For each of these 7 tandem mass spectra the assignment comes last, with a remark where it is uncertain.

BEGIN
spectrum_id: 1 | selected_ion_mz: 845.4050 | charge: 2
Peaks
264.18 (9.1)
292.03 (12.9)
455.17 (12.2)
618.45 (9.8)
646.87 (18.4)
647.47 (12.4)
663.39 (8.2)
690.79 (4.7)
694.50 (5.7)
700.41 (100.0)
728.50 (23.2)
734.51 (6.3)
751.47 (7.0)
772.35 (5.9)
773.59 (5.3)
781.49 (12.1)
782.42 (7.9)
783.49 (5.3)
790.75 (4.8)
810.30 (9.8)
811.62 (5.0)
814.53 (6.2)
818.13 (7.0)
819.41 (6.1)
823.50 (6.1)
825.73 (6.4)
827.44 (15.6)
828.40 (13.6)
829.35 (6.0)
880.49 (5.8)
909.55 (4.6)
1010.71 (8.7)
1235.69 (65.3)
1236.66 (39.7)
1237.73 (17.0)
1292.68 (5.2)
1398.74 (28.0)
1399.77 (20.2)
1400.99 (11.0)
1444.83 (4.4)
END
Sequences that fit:
* [+57.0215]-SFYPEEVSSM[+15.9949]VLTK | unlikely
Precursor neutral mass: 1688.795 Da
Fragment matches: 264.18 a2; 292.03 b2; 455.17 b3; 618.45 y11(2+); 663.39 b5-H2O; 690.79 y12-H2O(2+); 694.50 y6; 781.49 y7; 810.30 b6; 880.49 y8; 909.55 b7; 1235.69 y11; 1236.66 y11 isotope; 1398.74 y12; 1399.77 y12 isotope

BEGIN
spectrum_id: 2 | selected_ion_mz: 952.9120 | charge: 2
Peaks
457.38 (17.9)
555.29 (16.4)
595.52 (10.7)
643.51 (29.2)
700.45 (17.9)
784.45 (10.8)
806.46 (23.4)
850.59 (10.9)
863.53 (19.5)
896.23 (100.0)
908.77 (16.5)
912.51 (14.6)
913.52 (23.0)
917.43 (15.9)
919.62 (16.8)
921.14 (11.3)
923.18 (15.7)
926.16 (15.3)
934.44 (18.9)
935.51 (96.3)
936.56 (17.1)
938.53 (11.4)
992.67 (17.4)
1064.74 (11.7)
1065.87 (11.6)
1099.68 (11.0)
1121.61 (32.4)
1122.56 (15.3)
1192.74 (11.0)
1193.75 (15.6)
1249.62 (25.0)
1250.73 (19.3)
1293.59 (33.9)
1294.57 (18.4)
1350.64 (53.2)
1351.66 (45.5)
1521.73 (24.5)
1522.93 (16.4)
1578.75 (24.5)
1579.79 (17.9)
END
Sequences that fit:
* NPDDITQE[+57.0215]EYGEFYK | unlikely
* NPDDITQEE[+57.0215]YGEFYK | unlikely
* NPDDITQEEYGE[+57.0215]FYK | unlikely
Precursor neutral mass: 1903.809 Da
Fragment matches (best match): 457.38 y3; 555.29 b5; 643.51 y5; 784.45 b7; 806.46 y6; 896.23 y14(2+); 917.43 y7-H2O; 935.51 y7; 936.56 y7 isotope; 1121.61 y8; 1122.56 y8 isotope; 1249.62 y9; 1250.73 y9 isotope; 1350.64 y10; 1351.66 y10 isotope; 1578.75 y12; 1579.79 y12 isotope

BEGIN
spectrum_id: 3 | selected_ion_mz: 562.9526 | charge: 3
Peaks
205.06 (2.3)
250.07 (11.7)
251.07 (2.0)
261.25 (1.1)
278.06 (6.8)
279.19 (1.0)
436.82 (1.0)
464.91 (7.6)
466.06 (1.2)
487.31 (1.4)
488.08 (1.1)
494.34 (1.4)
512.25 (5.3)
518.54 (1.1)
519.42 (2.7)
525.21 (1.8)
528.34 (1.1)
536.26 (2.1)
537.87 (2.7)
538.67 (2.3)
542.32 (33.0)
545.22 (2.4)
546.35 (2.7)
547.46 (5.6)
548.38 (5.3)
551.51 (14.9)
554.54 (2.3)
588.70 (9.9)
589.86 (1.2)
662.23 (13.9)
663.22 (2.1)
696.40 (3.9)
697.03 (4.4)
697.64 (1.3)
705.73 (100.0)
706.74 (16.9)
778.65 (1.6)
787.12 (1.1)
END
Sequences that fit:
* [+57.0215]-GYSFTTTAEREIVR | probable
Mods: carbamidomethylation on the N-terminus | Precursor neutral mass: 1685.836 Da | Residues whose order the peaks leave open: G1-Y2, T6-R14
Fragment matches: 250.07 a2; 278.06 b2; 512.25 b4; 537.87 y9(2+); 588.70 y10(2+); 662.23 y11(2+); 705.73 y12(2+)

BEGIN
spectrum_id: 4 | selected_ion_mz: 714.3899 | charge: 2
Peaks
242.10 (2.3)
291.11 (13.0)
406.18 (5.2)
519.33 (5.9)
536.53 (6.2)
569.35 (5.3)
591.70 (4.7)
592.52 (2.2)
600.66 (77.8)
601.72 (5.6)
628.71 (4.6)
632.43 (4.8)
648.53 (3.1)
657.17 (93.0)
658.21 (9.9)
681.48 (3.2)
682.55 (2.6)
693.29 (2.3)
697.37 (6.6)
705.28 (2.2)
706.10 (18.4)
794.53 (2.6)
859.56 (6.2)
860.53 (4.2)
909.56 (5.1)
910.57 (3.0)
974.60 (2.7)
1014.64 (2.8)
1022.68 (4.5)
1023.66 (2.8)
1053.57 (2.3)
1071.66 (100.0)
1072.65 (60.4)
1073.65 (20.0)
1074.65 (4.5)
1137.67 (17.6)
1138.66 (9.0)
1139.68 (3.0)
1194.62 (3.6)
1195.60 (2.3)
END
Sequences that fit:
* DIKPDNLLLDSK[+57.0215] | unlikely
* DIKPDNLLLD[+57.0215]SK | unlikely
Precursor neutral mass: 1426.765 Da
Fragment matches (best match): 291.11 y2; 406.18 y3; 519.33 y4; 536.53 y9(2+); 569.35 b5; 600.66 y10(2+); 632.43 y5; 657.17 y11(2+); 859.56 y7; 860.53 y7 isotope; 909.56 b8; 910.57 b8 isotope; 974.60 y8; 1022.68 b9; 1023.66 b9 isotope; 1053.57 y9-H2O; 1071.66 y9; 1072.65 y9 isotope; 1137.67 b10; 1138.66 b10 isotope

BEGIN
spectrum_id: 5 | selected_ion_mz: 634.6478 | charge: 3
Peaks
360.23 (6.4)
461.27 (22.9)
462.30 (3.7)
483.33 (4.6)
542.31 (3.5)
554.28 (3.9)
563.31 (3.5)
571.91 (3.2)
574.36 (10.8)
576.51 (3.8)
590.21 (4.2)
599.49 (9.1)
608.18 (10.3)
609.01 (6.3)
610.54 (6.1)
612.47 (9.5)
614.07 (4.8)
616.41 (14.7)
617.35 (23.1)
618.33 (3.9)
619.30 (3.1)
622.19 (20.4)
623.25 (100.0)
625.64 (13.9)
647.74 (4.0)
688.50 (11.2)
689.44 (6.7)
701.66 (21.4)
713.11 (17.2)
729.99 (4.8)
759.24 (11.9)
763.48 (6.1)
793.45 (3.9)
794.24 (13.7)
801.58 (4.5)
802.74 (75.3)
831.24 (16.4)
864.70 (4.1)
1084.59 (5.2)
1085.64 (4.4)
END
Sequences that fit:
* [+57.0215]-QISDGEREELNLTANR | likely
Precursor neutral mass: 1900.922 Da
Fragment matches: 360.23 y3; 461.27 y4; 462.30 y4 isotope; 483.33 b4-H2O; 542.31 b9-H2O(2+); 574.36 y5; 608.18 b10(2+) or y10(2+); 688.50 y6; 701.66 y12(2+); 759.24 y13(2+); 793.45 y14-H2O(2+); 801.58 y7; 802.74 y14(2+); 864.70 b15(2+)

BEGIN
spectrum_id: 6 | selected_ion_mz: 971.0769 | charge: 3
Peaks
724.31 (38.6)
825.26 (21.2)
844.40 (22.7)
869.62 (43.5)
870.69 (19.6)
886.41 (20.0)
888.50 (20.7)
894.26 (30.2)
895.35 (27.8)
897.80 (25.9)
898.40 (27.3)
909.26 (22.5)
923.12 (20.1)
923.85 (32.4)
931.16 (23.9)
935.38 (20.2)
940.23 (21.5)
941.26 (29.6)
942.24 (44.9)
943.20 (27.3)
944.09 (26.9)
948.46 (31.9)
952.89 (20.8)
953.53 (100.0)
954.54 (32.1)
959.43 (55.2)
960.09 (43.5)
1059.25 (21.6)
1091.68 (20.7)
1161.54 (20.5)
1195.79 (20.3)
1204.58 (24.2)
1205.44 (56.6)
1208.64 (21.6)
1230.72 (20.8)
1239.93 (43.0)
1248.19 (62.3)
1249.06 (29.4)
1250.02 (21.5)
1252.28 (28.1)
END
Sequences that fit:
* SGSGQSSGFGQHGSGSGQSSGFGQH[+57.0215]ESGSGK | unlikely
* SGSGQSSGFGQH[+57.0215]GSGSGQSSGFGQHESGSGK | unlikely
* SGSGQSSGFGQHGSGSGQSSGFGQHE[+57.0215]SGSGK | unlikely
Precursor neutral mass: 2910.209 Da
Fragment matches (best match): 869.62 y18(2+); 886.41 y8; 894.26 y28(3+); 942.24 y30(3+); 1059.25 y22(2+); 1204.58 y25(2+); 1248.19 y26(2+)

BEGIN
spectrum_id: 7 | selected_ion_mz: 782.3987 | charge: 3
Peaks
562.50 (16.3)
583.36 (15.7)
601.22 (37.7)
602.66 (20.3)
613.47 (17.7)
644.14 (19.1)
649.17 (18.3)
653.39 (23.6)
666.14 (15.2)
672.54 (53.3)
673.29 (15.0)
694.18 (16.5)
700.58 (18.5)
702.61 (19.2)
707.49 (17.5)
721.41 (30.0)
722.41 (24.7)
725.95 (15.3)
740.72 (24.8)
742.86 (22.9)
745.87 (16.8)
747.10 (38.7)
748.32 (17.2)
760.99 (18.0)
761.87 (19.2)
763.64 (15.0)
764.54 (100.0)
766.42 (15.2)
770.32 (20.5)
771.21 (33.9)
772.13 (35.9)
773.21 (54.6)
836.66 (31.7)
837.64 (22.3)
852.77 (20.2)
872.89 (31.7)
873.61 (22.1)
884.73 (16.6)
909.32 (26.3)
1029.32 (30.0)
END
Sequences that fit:
* [+57.0215]-VQDDEVGDGTTSVTVLAAELLR | unlikely
Precursor neutral mass: 2344.174 Da
Fragment matches: 601.22 y5; 644.14 b5; 672.54 y6; 773.21 y15(2+); 872.89 b17(2+); 1029.32 b20(2+)

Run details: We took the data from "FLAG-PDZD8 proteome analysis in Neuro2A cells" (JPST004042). In terms of species, the sample is from Mus musculus. The digesting enzyme was trypsin. The mass spectrometer was LTQ Orbitrap. Fragment tolerance: 0.5 m/z.